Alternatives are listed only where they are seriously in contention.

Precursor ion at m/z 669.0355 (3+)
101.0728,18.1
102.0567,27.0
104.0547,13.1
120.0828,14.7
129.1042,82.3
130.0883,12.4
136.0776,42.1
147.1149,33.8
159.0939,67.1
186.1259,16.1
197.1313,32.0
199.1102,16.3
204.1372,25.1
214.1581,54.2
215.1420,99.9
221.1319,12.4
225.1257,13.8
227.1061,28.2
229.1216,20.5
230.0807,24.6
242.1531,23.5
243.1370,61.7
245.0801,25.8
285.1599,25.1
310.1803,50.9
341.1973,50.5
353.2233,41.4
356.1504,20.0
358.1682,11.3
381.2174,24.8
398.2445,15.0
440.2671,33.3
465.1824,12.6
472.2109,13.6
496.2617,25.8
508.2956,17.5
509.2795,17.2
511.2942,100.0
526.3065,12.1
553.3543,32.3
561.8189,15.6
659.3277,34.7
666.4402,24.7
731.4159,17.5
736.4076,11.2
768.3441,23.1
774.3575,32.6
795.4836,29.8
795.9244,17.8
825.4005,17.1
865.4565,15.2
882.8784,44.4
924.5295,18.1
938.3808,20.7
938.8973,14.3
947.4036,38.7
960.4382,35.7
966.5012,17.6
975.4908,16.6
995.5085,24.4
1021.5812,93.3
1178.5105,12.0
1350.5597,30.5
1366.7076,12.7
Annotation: a1+ = 101.0728 | Imm-E = 102.0567 | y1-H2O+ = 129.1042 | y1-NH3+ = 130.0883 | y1+ = 147.1149 | y2-H2O+ = 186.1259 | y2+ = 204.1372 | a2+ = 214.1581 | b2-NH3+ = 225.1257 | b2+ = 242.1531 | int. GVQ = 285.1599 | y3+ = 341.1973 | int. PEE = 356.1504 | int. IDE = 358.1682 | b4-NH3+ = 381.2174 | b4+ = 398.2445 | y4+ = 440.2671 | b5-H2O+ = 508.2956 | b5-NH3+ = 509.2795 | y9++ = 511.2942 | b5+ = 526.3065 | y5+ = 553.3543 | y10++ = 561.8189 | y6+ = 666.4402 | b7-H2O+ = 736.4076 | y7+ = 795.4836 | b8-H2O+ = 865.4565 | y8+ = 924.5295 | b9-H2O+ = 966.5012 | y9+ = 1021.5812 | y12+ = 1366.7076
Call: QLGVQIDETPEEIIVHGK
Confidence: near certain
Formula: C88H145N23O30; Monoisotopic mass: 2004.0528 Da; Precursor mass error: +15.9 ppm; Share of listed intensity explained: 48%; Backbone bonds with an ion: 14 of 17; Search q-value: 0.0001; From protein: 3-phosphoshikimate 1-carboxyvinyltransferase (aroA, A0A7Z8CZ86); Location: 57-74; Taxon: Carnobacterium divergens; Precursor neutral mass: 2004.085 Da
Further peaks fit a co-eluting peptide: IENDGKGDSMWDYWYK [z=3] - b2+ = 243.1370 | y2+ = 310.1803 | b4+ = 472.2109 | y3+ = 496.2617 | y4+ = 659.3277 | y5+ = 774.3575 | y6+ = 960.4382 | y8+ = 1178.5105 | y10+ = 1350.5597

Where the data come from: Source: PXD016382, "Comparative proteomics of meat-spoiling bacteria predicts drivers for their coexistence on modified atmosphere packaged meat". Recorded for this sample: material: bacterial cells; medium: meat simulation medium; time: exponential growth phase. The peptides result from digestion with trypsin. Fragmentation was carried out by HCD, with Q Exactive HF-X as the instrument.